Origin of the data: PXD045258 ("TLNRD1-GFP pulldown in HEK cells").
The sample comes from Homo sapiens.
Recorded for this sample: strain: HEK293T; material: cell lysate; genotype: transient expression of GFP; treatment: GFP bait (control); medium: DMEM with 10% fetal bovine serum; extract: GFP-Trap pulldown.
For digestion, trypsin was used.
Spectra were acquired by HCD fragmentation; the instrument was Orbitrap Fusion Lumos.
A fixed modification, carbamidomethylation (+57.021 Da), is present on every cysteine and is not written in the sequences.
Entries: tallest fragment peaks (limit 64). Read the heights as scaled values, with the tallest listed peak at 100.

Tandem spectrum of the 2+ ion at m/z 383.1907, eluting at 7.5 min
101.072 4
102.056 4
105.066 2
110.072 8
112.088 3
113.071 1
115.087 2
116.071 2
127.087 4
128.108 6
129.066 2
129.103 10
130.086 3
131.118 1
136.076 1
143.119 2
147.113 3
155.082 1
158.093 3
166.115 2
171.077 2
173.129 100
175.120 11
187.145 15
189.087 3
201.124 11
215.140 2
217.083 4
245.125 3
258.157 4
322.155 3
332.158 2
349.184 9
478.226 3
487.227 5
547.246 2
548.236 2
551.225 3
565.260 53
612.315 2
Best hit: SISESSR
Match confidence: highly likely
Other candidates: none found
Mods: none; Calculated mass: 764.3664 Da; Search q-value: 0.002; Precursor neutral mass: 764.367 Da
Peak assignments: 175.12 is y1+, 349.18 is y3+, 478.23 is y4+, 565.26 is y5+, 201.12 is b2+, 158.09 is y1-NH3+, 245.13 is y2-NH3+, 332.16 is y3-NH3+, 547.25 is y5-H2O+, 548.24 is y5-NH3+, 173.13 is a2+, 189.09 is internal SE-CO, 217.08 is internal SE, 102.06 is immonium E, 112.09 is immonium R-NH3